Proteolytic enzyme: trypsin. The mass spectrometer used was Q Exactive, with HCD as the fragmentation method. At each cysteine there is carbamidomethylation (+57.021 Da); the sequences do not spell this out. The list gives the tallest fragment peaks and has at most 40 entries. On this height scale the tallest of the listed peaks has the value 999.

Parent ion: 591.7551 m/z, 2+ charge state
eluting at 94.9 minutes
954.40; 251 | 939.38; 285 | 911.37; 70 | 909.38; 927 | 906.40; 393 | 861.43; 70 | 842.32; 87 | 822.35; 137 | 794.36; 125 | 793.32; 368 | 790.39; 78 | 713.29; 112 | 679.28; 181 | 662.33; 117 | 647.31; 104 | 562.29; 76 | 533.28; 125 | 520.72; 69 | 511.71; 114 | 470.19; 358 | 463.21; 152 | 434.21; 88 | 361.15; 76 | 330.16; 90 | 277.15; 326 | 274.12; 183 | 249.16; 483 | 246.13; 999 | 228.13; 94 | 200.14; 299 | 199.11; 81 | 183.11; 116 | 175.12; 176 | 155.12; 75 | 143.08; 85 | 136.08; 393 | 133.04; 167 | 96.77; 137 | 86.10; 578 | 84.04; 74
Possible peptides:
1. CISCEVCVR (0.99)
Modifications: only the fixed ones; Error: -2.9 ppm; Explained intensity: 42%; Bonds covered: 6 of 8; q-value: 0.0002; Neutral mass: 1181.496 Da; Stretches of unproven order: C1-I2, C7-V8
Explained peaks: {"84.04": "imm. E-H2O", "86.10": "imm. L/I", "133.04": "a1", "175.12": "y1", "246.13": "a2", "274.12": "b2", "361.15": "b3", "434.21": "y3", "533.28": "y4", "662.33": "y5", "822.35": "y6", "909.38": "y7"}